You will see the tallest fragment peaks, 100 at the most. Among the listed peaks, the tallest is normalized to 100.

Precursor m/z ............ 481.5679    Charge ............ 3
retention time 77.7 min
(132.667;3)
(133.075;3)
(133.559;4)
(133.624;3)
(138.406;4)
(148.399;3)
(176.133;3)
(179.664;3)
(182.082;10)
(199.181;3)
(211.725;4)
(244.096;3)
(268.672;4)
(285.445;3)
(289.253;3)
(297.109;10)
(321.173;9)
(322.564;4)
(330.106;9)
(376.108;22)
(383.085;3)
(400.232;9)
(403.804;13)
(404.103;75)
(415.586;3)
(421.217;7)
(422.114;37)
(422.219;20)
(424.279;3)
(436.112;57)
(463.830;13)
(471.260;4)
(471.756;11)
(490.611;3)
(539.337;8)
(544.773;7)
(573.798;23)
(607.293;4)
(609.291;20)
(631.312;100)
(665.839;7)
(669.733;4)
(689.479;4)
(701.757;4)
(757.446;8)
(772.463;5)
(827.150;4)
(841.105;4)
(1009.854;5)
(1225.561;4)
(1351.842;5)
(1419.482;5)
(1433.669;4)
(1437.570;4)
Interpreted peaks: 182.08 [y1 +Y]; 297.11 [y2 +D]; 422.22 [b8^2]; 471.76 [b9^2 +V]; 573.80 [b11^2 +GF]; 631.31 [b12^2 +D]
Leading candidate: ADRVDKSAVGFDY 0.90
Calculated monoisotopic mass: 1441.6838 Da; Precursor error: -1.3 ppm; Share of listed intensity explained: 29%; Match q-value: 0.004; Order not fixed by the main ion series: A1-A8, G10-F11

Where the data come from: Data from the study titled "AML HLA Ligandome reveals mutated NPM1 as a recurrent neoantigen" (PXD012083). The sample derives from Homo sapiens. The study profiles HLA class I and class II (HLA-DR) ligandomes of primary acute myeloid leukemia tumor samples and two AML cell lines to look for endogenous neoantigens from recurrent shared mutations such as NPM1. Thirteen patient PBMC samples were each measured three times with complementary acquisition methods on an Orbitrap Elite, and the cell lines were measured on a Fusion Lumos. Conditions of this sample: material: peripheral blood mononuclear cells; clinical group: acute myeloid leukemia; extract: HLA-bound peptides (immunoprecipitation). The analysis was done without digesting the sample with a protease. Precursors were fragmented using CID.